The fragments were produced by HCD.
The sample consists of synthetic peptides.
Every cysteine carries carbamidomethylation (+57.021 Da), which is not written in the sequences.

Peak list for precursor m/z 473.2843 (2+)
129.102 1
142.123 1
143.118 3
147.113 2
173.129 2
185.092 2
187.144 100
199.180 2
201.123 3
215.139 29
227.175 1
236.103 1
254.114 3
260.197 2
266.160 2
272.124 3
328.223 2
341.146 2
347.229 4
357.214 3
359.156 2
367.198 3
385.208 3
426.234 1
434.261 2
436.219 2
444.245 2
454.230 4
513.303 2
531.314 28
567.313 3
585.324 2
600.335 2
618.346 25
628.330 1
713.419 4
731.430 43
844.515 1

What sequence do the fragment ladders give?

Precursor m/z 473.2843 at 2+ works out to 944.554 Da neutral mass.

y ladder, read from the C-terminal end, beginning with water plus a proton (19.018):
y1 147.113: +128.095 = K
y2 260.197: +113.084 = L/I
y3 347.229: +87.032 = S
y4 434.261: +87.032 = S
y5 531.314: +97.053 = P
y6 618.346: +87.032 = S
y7 731.430: +113.084 = L/I
y8 844.515: +113.085 = L/I
The last y ion falls 101.05 short of MH+, which corresponds to T

From the N-terminus, the b series, with one proton (1.007) as its origin:
b2 215.139: +214.132 = a gap that may be L/I + T (this step gives no order)
b3 328.223: +113.084 = L/I

It matches TLLSPSSIK, which is 944.554 Da by calculation. The masses do not tell L from I, so that choice is not read from the ladders.

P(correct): 99%
Peaks accounted for:
mz,ion
147.113,y1
260.197,y2
347.229,y3
434.261,y4
531.314,y5
266.160,y5++
618.346,y6
731.430,y7
844.515,y8
215.139,b2
328.223,b3
129.102,y1-H2O
513.303,y5-H2O
600.335,y6-H2O
713.419,y7-H2O
357.214,y7-H2O++
187.144,a2
173.129,internal-LS-CO
185.092,internal-SP
199.180,internal-LL-CO
201.123,internal-LS
227.175,internal-LL
254.114,internal-SPS-H2O
272.124,internal-SPS
359.156,internal-SPSS
385.208,internal-LSPS